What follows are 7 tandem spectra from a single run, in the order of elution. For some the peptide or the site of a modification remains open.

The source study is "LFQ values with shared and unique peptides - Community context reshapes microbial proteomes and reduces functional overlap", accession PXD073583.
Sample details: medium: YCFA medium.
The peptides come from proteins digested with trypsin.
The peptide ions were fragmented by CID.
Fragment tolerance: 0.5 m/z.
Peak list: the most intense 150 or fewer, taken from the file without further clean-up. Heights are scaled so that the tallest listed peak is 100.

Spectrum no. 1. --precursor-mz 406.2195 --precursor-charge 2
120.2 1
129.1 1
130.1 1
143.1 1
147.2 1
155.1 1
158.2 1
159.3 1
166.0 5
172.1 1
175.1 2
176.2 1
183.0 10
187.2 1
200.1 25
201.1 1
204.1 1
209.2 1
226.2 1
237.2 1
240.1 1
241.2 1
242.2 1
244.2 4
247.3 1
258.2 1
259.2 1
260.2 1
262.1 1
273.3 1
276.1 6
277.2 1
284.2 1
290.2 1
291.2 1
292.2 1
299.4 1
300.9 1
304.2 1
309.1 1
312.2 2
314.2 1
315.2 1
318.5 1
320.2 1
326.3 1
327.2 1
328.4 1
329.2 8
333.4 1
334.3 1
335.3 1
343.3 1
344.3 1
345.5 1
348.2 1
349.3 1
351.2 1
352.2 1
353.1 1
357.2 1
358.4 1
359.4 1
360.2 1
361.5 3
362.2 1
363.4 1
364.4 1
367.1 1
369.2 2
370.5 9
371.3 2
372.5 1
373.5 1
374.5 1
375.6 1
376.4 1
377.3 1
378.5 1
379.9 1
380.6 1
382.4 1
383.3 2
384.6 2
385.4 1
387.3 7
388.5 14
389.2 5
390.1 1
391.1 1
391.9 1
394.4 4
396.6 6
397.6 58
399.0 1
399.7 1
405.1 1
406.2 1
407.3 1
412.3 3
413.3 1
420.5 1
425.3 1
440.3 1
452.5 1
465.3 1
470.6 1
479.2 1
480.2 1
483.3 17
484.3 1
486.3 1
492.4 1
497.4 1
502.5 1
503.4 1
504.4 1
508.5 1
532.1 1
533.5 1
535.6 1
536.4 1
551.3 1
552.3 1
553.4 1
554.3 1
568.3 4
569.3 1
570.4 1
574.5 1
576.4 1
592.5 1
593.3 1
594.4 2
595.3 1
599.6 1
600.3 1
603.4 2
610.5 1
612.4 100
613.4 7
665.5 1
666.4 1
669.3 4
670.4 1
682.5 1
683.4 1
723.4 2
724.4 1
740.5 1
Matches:
* AQEAPAPK, 95%
Species: Butyrivibrio fibrisolvens | Precursor neutral mass: 810.424 Da
Marked peaks: 183.0 b2-17, 200.1 b2, 244.2 y2, 329.2 b3, 370.5 y7^2, 394.4 y4-18, 397.6 precursor-18^2, 412.3 y4, 413.3 y4+i, 483.3 y5, 484.3 y5+i, 568.3 b6, 569.3 b6+i, 612.4 y6, 613.4 y6+i, 723.4 y7-17, 724.4 y7-17+i

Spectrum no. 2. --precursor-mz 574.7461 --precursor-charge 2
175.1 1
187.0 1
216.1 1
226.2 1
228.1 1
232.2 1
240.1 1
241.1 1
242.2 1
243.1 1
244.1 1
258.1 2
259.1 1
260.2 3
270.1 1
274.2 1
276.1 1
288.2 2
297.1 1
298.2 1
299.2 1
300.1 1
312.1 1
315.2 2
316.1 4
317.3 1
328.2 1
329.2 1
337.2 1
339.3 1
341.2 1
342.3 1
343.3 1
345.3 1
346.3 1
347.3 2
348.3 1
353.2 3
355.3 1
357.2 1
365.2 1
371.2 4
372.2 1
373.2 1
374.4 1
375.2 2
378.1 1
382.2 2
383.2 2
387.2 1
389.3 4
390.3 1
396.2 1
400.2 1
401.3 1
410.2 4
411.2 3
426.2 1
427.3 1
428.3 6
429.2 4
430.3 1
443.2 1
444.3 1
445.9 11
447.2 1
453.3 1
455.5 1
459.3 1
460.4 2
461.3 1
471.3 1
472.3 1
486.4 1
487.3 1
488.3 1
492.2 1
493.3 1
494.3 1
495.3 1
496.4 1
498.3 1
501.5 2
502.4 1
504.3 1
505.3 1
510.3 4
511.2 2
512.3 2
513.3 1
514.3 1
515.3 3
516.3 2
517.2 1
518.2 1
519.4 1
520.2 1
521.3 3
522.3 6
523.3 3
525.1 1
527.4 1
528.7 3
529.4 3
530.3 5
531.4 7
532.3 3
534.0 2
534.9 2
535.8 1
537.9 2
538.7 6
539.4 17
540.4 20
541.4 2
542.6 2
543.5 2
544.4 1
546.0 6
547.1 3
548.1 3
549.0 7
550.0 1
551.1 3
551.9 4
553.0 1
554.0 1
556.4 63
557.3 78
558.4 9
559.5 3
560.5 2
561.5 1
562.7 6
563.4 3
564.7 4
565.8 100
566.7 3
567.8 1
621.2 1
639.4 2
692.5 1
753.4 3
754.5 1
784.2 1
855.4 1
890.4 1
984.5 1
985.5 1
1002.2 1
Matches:
* EEHNEYAEK, 70%
Precursor neutral mass: 1147.478 Da
Marked peaks: 347.3 y3, 445.9 y7^2, 565.8 precursor-18^2, 753.4 y6, 754.5 y6+i

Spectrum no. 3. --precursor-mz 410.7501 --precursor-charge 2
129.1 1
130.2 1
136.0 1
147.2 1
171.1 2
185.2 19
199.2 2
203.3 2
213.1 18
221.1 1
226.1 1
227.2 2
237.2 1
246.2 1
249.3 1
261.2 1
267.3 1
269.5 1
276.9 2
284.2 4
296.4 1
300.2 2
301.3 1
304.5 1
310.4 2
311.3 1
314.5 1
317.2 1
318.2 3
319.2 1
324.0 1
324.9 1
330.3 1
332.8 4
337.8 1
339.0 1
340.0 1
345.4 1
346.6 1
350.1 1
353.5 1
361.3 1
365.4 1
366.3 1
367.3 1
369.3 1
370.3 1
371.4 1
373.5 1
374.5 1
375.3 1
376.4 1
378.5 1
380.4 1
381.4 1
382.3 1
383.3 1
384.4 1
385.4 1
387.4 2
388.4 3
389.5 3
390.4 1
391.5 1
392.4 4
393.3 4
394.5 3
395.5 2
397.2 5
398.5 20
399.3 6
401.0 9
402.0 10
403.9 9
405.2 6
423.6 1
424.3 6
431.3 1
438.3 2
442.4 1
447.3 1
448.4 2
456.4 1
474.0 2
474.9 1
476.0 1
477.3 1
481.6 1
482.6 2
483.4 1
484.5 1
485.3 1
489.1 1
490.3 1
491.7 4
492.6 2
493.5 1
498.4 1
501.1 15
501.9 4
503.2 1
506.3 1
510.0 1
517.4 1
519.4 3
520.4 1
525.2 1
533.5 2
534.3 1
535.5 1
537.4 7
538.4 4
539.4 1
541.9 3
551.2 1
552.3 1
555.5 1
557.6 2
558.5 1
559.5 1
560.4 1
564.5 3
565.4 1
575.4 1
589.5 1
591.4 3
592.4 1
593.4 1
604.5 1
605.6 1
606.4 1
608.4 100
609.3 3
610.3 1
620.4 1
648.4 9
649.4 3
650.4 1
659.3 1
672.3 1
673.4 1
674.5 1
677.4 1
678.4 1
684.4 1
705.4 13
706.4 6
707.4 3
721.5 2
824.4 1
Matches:
* VIALYNK, 70%
Precursor neutral mass: 819.486 Da
Marked peaks: 185.2 a2, 213.1 b2, 284.2 b3, 397.2 b4, 402.0 precursor-18^2, 424.3 y3, 537.4 y4, 591.4 y5-17, 592.4 y5-17+i, 608.4 y5, 609.3 y5+i, 721.5 y6

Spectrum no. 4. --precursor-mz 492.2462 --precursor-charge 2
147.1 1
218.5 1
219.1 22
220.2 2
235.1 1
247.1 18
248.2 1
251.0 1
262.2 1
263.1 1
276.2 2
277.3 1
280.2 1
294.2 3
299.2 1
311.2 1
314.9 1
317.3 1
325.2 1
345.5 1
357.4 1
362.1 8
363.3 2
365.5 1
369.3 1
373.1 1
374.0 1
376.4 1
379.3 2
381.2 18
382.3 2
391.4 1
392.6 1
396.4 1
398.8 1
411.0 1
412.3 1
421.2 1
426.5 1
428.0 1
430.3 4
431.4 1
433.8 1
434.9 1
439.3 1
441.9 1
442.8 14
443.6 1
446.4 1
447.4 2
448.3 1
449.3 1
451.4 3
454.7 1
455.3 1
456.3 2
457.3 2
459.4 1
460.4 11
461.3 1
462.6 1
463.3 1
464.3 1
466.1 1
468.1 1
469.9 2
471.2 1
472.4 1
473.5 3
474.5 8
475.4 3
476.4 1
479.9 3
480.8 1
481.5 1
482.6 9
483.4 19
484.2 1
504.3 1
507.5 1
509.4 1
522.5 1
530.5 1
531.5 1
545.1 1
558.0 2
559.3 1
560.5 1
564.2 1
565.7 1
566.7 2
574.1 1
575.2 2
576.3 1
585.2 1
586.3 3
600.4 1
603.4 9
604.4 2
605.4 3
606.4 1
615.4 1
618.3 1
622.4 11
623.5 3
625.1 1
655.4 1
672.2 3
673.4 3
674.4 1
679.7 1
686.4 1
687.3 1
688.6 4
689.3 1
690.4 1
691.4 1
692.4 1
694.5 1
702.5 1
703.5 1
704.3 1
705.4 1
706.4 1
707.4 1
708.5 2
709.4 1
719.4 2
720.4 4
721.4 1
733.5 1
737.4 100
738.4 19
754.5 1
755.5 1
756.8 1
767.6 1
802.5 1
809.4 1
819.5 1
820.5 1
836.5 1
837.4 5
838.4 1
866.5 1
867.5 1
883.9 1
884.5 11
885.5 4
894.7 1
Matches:
* VFDQLSM[Oxidation]K, 90%
Species: Butyrivibrio fibrisolvens | Precursor neutral mass: 982.478 Da
Marked peaks: 219.1 a2, 247.1 b2, 294.2 y2, 362.1 b3, 381.2 y3, 382.3 y3+i, 442.8 y7^2, 483.4 precursor-18^2, 586.3 b5-17, 603.4 b5, 605.4 y5-17, 606.4 y5-17+i, 622.4 y5, 623.5 y5+i, 673.4 b6-17, 674.4 b6-17+i, 720.4 y6-17, 721.4 y6-17+i, 737.4 y6, 738.4 y6+i, 837.4 b7, 838.4 b7+i, 884.5 y7, 885.5 y7+i

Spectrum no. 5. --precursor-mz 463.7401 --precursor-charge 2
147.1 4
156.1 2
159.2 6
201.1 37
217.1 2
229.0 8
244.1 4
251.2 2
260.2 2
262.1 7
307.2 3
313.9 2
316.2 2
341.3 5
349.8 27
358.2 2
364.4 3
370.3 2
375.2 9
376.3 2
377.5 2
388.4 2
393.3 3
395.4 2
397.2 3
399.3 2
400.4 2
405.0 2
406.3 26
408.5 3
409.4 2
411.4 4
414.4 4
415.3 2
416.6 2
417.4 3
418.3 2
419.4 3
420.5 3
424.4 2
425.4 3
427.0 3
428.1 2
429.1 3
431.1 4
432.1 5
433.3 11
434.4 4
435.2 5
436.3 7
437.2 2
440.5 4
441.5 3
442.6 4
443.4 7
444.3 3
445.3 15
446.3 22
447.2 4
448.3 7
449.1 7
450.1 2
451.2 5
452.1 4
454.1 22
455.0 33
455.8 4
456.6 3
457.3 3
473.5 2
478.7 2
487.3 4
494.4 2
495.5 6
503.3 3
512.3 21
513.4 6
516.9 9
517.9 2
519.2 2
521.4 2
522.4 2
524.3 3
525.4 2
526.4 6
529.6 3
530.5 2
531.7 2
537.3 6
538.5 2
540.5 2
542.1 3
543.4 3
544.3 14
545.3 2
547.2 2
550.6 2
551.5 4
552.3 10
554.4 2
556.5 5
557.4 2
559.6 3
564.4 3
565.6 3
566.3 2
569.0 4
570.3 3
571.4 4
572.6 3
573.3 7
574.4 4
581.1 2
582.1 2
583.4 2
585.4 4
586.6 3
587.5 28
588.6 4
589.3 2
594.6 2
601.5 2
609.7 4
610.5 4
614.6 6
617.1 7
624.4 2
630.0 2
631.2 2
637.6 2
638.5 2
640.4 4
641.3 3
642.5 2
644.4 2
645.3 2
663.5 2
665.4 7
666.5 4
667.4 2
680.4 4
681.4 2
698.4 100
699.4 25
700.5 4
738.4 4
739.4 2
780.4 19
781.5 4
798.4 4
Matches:
* DIWHLDK, 85%
Precursor neutral mass: 925.466 Da
Marked peaks: 147.1 y1, 159.2 imm. W, 201.1 a2, 349.8 y5^2, 375.2 y3, 376.3 y3+i, 406.3 y6^2, 455.0 precursor-18^2, 512.3 y4, 513.4 y4+i, 552.3 b4, 665.4 b5, 666.5 b5+i, 680.4 y5-18, 698.4 y5, 699.4 y5+i, 780.4 b6, 781.5 b6+i

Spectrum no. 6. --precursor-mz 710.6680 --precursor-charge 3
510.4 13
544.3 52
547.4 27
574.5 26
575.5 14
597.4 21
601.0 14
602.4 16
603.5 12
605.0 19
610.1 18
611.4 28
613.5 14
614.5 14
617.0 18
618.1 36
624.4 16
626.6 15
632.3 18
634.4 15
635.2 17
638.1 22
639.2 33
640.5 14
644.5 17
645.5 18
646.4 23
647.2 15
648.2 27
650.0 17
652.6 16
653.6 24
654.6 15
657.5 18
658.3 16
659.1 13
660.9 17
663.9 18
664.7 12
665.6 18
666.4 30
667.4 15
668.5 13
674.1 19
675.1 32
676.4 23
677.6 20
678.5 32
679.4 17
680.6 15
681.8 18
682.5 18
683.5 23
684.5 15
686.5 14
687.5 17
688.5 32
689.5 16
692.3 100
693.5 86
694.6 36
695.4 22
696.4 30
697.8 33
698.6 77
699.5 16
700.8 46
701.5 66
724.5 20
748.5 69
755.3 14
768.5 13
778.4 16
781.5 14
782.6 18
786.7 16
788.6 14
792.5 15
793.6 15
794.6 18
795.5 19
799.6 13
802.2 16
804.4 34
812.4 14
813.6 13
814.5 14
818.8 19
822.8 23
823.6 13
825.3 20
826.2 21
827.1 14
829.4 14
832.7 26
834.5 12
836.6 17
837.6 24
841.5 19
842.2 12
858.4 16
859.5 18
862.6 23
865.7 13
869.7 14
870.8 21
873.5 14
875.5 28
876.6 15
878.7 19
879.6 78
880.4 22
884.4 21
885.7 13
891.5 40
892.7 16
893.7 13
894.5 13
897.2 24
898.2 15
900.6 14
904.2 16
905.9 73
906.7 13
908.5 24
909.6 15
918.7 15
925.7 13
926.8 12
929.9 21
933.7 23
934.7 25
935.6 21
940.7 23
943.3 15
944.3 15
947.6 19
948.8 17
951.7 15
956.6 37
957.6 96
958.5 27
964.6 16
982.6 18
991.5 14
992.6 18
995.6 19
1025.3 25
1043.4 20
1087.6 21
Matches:
* SMTPSMFNFPVSGAEGTIEK, 95%
Species: Butyrivibrio fibrisolvens | Precursor neutral mass: 2128.982 Da
Marked peaks: 544.3 y11^2, 547.4 y5, 618.1 y12^2, 635.2 b6, 675.1 y13^2, 676.4 y6, 692.3 b13^2, 748.5 y14^2, 804.4 y8, 891.5 y9, 892.7 y9+i, 905.9 y17^2, 956.6 y18^2, 1043.4 b9, 1087.6 y11

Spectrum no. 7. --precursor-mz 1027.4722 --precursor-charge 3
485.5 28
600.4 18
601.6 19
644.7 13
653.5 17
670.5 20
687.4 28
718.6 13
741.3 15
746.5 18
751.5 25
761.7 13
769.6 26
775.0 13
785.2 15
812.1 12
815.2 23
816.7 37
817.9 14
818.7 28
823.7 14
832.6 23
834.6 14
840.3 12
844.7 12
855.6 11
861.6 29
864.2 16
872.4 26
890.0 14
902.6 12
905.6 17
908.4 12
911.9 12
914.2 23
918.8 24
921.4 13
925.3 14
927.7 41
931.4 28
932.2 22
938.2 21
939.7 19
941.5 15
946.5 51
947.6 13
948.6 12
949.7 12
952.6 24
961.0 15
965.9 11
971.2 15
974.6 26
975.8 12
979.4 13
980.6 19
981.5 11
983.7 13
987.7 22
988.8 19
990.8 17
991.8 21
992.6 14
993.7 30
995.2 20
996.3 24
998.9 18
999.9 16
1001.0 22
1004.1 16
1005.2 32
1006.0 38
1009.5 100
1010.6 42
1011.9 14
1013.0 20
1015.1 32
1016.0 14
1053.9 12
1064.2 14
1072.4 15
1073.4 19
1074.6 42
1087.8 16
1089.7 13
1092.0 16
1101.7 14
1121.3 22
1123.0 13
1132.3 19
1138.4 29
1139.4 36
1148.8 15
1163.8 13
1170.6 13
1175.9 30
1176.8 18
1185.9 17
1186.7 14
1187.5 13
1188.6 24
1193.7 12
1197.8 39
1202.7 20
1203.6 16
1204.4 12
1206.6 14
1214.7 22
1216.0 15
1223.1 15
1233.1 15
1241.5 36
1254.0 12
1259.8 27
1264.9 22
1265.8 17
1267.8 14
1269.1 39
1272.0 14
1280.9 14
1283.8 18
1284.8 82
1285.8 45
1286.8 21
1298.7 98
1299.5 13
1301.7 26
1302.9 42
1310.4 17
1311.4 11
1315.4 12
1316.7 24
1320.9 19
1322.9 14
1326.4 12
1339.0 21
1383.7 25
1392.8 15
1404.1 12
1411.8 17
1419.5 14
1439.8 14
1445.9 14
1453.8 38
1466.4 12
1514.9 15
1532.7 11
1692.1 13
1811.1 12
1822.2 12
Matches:
* AAYVFGTGM[Oxidation]LATAQDYMAQGAQMSDPNVR, 55%
* AAYVFGTGMLATAQDYM[Oxidation]AQGAQMSDPNVR, 40%
These differ only in where the modification sits.
Species: Butyrivibrio fibrisolvens | Precursor neutral mass: 3079.395 Da
Marked peaks under the best match: 485.5 y4, 600.4 y5, 687.4 y6, 941.5 y17^2, 946.5 y8, 947.6 y8+i, 1004.1 b19^2, 1009.5 b10-18, 1010.6 b10-18+i, 1074.6 y10, 1132.3 b22^2, 1197.8 b23^2, 1202.7 y11, 1203.6 y11+i, 1241.5 b24^2, 1298.7 b25^2, 1453.8 b28^2